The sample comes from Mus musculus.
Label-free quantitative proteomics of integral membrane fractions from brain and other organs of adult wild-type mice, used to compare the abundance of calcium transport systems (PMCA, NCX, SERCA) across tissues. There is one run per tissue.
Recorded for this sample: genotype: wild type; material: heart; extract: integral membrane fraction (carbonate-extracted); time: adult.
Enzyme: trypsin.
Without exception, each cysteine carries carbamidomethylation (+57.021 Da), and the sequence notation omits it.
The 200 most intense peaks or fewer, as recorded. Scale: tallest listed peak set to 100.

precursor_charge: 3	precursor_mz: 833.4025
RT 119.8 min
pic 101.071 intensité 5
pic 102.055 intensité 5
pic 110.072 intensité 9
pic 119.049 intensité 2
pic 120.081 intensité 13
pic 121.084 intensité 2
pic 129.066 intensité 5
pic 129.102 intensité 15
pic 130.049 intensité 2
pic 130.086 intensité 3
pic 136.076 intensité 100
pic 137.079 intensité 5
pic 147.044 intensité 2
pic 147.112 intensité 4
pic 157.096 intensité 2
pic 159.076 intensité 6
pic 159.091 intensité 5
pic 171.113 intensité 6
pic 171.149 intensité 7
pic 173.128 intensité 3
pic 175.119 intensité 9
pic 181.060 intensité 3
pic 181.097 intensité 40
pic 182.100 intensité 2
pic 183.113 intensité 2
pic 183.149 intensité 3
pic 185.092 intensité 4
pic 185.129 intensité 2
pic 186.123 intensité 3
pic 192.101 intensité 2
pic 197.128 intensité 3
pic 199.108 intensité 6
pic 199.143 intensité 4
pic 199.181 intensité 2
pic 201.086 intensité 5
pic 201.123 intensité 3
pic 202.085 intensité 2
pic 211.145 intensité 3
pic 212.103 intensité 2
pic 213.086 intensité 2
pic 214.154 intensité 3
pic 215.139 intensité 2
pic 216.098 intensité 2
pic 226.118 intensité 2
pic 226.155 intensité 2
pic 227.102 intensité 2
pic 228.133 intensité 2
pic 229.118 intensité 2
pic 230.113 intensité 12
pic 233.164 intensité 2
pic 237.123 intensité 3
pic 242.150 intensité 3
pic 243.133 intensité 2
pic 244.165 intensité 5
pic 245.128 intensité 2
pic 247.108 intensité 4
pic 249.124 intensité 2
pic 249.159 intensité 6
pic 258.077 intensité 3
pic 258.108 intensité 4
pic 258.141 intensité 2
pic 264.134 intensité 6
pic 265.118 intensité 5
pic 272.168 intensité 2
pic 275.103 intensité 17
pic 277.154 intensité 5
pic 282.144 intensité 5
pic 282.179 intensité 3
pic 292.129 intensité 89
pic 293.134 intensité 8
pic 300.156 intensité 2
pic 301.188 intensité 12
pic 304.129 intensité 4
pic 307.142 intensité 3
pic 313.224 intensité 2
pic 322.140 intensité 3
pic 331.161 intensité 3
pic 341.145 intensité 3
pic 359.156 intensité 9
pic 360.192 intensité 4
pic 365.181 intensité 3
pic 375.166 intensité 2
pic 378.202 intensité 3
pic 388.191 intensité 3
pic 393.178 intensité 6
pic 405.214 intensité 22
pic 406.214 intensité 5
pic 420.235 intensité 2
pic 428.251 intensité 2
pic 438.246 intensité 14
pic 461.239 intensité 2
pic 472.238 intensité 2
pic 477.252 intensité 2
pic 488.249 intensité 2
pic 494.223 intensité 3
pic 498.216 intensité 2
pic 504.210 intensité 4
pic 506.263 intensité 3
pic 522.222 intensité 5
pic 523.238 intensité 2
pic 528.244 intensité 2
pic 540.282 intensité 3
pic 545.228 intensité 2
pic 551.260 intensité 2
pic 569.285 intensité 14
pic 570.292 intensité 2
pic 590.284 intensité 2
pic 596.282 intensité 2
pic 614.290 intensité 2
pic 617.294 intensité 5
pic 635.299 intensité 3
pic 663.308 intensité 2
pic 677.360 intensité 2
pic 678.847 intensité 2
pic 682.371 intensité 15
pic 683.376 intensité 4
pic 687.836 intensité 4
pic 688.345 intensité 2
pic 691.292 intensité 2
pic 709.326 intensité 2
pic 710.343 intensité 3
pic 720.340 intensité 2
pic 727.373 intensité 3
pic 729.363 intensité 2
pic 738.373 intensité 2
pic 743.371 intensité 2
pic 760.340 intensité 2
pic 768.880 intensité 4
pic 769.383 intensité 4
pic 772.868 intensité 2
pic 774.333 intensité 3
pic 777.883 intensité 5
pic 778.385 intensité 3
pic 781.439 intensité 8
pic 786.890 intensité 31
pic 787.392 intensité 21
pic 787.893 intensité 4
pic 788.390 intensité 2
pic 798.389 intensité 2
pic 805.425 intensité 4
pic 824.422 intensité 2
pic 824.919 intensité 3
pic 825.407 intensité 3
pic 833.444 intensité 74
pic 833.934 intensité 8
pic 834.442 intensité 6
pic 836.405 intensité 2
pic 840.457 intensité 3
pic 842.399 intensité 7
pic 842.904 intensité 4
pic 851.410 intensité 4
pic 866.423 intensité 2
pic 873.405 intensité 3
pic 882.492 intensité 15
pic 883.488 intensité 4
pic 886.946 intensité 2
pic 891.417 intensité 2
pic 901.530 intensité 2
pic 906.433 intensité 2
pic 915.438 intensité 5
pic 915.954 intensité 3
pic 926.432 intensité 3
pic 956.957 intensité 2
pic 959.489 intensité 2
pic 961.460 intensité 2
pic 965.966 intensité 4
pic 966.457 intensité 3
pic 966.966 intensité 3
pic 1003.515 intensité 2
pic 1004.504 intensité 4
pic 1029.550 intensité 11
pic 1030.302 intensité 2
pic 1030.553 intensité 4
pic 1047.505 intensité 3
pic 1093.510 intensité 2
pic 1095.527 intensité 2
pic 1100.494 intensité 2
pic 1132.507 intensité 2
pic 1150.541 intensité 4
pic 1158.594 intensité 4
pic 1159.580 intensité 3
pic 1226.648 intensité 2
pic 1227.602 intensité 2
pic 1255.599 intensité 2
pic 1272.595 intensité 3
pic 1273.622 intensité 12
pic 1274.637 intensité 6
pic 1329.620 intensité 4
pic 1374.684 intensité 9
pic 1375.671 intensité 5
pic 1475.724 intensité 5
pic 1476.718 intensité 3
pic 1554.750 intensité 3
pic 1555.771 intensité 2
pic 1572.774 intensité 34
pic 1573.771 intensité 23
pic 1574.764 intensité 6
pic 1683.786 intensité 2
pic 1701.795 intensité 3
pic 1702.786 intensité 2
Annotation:
* 147.11 = y1 +K
* 244.17 = y2 +P
* 301.19 = y3 +G
* 438.25 = y4 +H
* 569.29 = y5 +M
* 682.37 = y6 +L
* 781.44 = y7 +V
* 882.49 = y8 +T
* 1029.55 = y9 +F
* 1158.59 = y10 +E
* 1273.62 = y11 +S(+27.99)
* 1374.68 = y12 +T
* 687.84 = y12^2
* 1475.72 = y13 +T
* 738.37 = y13^2
* 1572.77 = y14 +P
* 786.89 = y14^2
* 1701.80 = y15 +E
* 851.41 = y15^2
* 915.44 = y17^2 +GA
* 965.97 = y18^2 +T
* 1047.51 = y19^2 +Y
* 292.13 = b2 +YQ
* 405.21 = b3 +L
* 926.43 = b8
* 129.10 = y1-18
* 130.09 = y1-17
* 226.16 = y2-18
* 420.24 = y4-18
* 1255.60 = y11-18
* 729.36 = y13-18^2
* 1554.75 = y14-18
* 777.88 = y14-18^2
* 1683.79 = y15-18
* 842.40 = y15-18^2
* 906.43 = y17-18^2
* 956.96 = y18-18^2
* 1095.53 = y20-17^2
* 275.10 = b2-17
* 388.19 = b3-17
* 709.33 = b6-17
* 264.13 = a2
* 129.07 = internal-GA
* 159.08 = internal-TG
* 171.11 = internal-PT-28
* 173.13 = internal-TV-28
* 181.10 = internal-PT-18
* 183.11 = internal-TV-18
* 199.11 = internal-PT
* 201.09 = internal-AE
* 201.12 = internal-TV
* 212.10 = internal-TGA-18
* 214.15 = internal-QL-28
* 227.10 = internal-EP
* 230.11 = internal-TGA
* 237.12 = internal-YT-28
* 242.15 = internal-QL
* 247.11 = internal-YT-18
* 249.12 = internal-FT
* 249.16 = internal-LY-28
* 258.11 = internal-GAE
* 265.12 = internal-YT
* 277.15 = internal-LY
* 282.14 = internal-PTT-18
* 300.16 = internal-PTT
* 304.13 = internal-YTG-18
* 322.14 = internal-YTG
* 359.16 = internal-TGAE
* 360.19 = internal-LYT-18
* 378.20 = internal-LYT
* 393.18 = internal-YTGA
* 506.26 = internal-QLYT
* 691.29 = internal-PTTS(+27.99)EF
* 101.07 = Imm-Q
* 102.06 = Imm-E
* 110.07 = Imm-H
* 120.08 = Imm-F
* 136.08 = Imm-Y
* 121.08 = Imm-F iso1
* 137.08 = Imm-Y iso1
* 182.10 = internal-PT-18 iso1
* 293.13 = b2 iso1
* 406.21 = b3 iso1
* 570.29 = y5 iso1
* 683.38 = y6 iso1
* 778.39 = y14-18^2 iso1
* 787.39 = y14^2 iso1
* 787.89 = y14^2 iso2
* 788.39 = y14^2 iso3
* 842.90 = y15-18^2 iso1
* 883.49 = y8 iso1
* 1030.55 = y9 iso1
* 1476.72 = y13 iso1
* 1573.77 = y14 iso1
* 1574.76 = y14 iso2
* 1702.79 = y15 iso1
Proposed sequence: YQLYTGAEPTTS(+27.99)EFTVLMHGPK
Posterior probability: 90%
Other possibilities: none
PTMs: formylation on S12; Monoisotopic mass: 2497.1835 Da; Precursor mass error: +0.9 ppm; Matched intensity: 70%; Bond coverage: 19 of 21; Source protein: Sarcalumenin (Srl, Q7TQ48); Location: 120-141; Residues the ladder does not order: Y1-Q2, G6-A7